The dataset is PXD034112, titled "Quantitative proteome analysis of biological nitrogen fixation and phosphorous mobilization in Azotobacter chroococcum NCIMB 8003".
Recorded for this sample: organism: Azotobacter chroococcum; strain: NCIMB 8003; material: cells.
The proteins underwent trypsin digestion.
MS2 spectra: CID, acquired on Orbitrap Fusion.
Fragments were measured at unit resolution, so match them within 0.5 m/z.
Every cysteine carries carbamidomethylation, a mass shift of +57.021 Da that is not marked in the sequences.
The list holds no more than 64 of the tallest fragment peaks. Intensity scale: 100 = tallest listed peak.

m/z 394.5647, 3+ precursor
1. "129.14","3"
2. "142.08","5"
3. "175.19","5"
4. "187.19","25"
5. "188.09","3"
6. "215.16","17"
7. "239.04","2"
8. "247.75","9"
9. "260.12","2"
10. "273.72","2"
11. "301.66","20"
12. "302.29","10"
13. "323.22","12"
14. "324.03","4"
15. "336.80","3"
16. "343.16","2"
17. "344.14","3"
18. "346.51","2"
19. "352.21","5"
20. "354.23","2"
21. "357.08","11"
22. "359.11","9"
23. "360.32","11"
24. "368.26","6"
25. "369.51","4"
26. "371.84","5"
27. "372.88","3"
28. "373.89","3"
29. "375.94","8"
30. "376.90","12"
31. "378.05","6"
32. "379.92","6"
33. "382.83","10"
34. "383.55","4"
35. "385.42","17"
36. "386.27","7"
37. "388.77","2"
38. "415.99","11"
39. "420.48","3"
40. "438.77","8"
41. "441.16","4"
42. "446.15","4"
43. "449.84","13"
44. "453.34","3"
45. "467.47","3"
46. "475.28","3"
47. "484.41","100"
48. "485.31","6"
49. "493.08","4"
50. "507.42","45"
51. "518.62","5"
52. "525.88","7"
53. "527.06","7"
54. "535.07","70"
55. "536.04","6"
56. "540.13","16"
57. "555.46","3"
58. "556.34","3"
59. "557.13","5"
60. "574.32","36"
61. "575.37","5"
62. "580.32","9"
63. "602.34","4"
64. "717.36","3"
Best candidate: ITHLDGERIK, 0.99
Precursor mass error: +13.4 ppm; Intensity explained: 46%; Backbone bonds with an ion: 6 of 9; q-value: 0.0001; Observed mass: 1180.672 Da; Order not shown by the fragments: G6-R8, I9-K10
Annotation: a2 = 187.19; b2 = 215.16; y2 = 260.12; y5++ = 301.66; y8+++ = 323.22; b3 = 352.21; y9+++ = 357.08; y6++ = 359.11; y7++ = 415.99; y8++ = 484.41; y9++ = 535.07; b5 = 580.32; y5 = 602.34; y6 = 717.36